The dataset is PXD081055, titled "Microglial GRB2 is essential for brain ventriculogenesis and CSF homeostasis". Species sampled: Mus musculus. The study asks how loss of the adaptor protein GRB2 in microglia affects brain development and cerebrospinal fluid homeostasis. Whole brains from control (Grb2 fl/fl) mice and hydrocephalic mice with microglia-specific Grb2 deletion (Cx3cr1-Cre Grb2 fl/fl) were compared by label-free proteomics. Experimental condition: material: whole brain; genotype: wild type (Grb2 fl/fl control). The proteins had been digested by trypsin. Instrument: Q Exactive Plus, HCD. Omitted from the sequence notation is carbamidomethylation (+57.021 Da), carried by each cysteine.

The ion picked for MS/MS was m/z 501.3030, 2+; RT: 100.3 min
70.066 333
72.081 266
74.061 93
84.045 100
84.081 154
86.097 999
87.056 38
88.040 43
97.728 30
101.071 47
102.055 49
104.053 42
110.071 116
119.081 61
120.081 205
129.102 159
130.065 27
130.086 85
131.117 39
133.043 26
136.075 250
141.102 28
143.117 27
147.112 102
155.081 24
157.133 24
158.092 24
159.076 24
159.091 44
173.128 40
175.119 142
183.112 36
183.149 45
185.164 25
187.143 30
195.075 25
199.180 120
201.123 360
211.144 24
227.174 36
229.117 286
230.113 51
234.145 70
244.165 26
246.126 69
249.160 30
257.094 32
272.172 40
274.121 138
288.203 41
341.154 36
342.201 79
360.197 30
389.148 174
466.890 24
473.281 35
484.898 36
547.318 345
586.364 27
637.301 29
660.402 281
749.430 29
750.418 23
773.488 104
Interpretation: DLLLGTTLR (prob. 0.98)
Molecular formula: C44H80N12O14
Monoisotopic mass: 1000.5917 Da
From protein: Ubiquitin carboxyl-terminal hydrolase 8 (Usp8, Q80U87)
Protein positions: 267-275
Fragment assignments:
74.061: T immonium
86.097: L/I immonium
88.040: a_1
158.092: y_1-NH3
159.076: internal-GT
175.119: y_1
199.180: internal-LL-CO
201.123: a_2
227.174: internal-LL
229.117: b_2
288.203: y_2
342.201: b_3
547.318: y_5
660.402: y_6
773.488: y_7